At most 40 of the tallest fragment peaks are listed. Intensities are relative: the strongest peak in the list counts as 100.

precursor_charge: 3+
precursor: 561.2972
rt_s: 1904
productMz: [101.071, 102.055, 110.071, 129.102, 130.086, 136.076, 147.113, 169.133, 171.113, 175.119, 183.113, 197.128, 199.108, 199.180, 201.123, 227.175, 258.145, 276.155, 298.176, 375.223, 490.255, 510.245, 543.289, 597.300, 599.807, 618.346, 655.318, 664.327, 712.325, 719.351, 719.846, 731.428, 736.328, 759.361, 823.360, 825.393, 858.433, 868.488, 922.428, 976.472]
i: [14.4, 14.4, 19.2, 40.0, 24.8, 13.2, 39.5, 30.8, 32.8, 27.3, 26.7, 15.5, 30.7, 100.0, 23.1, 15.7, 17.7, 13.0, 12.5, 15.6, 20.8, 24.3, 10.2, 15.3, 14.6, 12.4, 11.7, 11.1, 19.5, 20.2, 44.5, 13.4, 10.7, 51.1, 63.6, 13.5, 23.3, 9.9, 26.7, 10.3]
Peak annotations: {"147.113": "y1 +K", "276.155": "y2 +E", "375.223": "y3 +V", "490.255": "y4 +D", "618.346": "y5 +K", "731.428": "y6 +L", "868.488": "y7 +H", "599.807": "y10++ +SDQ", "664.327": "y11++ +E", "227.175": "b2 +LI", "129.102": "y1-H2O", "130.086": "y1-NH3", "258.145": "y2-H2O", "655.318": "y11-H2O++", "719.351": "y12-H2O++", "719.846": "y12-NH3++", "199.180": "a2", "101.071": "immonium Q", "102.055": "immonium E", "110.071": "immonium H"}
Rank 1: LIQESDQHLKDVEK (99%)
Theoretical neutral mass: 1680.8683 Da | Precursor mass error: +0.9 ppm | Explained intensity: 50% | Bond coverage: 10 of 13 | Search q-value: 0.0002 | Protein: Transcription elongation regulator 1 (TCERG1, O14776) | Taxon: Homo sapiens | Residues whose order the peaks leave open: S5-Q7

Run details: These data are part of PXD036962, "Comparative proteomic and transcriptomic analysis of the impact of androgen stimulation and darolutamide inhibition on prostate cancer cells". Sample: Homo sapiens. Experimental condition: strain: VCaP; material: prostate cancer cell line. Proteins were subjected to digestion with trypsin. Measured on Q Exactive Plus (HCD).